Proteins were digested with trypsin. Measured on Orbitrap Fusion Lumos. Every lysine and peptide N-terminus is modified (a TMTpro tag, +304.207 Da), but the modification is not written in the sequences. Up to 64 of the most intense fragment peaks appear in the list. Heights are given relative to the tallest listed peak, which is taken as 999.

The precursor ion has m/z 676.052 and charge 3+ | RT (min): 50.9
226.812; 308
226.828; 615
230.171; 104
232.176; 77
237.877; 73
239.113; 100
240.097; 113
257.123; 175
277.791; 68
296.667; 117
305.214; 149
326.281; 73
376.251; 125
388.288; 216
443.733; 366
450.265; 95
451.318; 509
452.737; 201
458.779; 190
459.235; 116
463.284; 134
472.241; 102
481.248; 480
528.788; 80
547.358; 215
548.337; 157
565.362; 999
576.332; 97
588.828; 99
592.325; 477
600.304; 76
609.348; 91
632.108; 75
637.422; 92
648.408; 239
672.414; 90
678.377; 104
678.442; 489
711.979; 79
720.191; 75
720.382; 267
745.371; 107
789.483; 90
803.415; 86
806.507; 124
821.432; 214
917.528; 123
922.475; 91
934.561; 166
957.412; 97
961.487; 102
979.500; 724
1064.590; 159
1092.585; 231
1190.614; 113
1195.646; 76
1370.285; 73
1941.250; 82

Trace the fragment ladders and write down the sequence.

Taking the precursor at m/z 676.052 with its charge of 3+, we get a neutral mass of 2025.134 Da.

y series, read from the C-terminus, starting from water plus a proton (19.018):
y1 451.318: +432.300 = K(+304.21)
y2 565.362: +114.044 = N
y3 678.442: +113.080 = L/I
y4 806.507: +128.065 = Q
y5 934.561: +128.054 = Q
Delta (MH+ - last y): 1091.58 = an unassigned stretch

b series, read from the N-terminus, starting from a proton (1.007):
b2 463.284: +462.277 = a gap that could be A + S, or G + T, after taking off the terminal +304.21
b3 592.325: +129.041 = E
b4 720.382: +128.057 = Q
b5 821.432: +101.050 = T
b6 922.475: +101.043 = T
b7 979.500: +57.025 = G
b8 1092.585: +113.085 = L/I

Result: [gap 462.277]EQTTGLQQLNK, incomplete where a mass is shown. Leu and Ile weigh the same, so both are written L.

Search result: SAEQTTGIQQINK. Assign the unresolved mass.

The gap of 462.277 is (tmtpro)-SA, calculated 462.276.
Total: 2025.135 Da calculated, 2025.134 Da from the precursor.

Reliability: secure
Annotated peaks:
257.123  int QQ
305.214  intact tag
451.318  y1
463.284  b2
548.337  y2-NH3
565.362  y2
592.325  b3
678.442  y3
720.382  b4
789.483  y4-NH3
803.415  b5-H2O
806.507  y4
821.432  b5
917.528  y5-NH3
922.475  b6
934.561  y5
961.487  b7-H2O
979.500  b7
1064.590  a8
1092.585  b8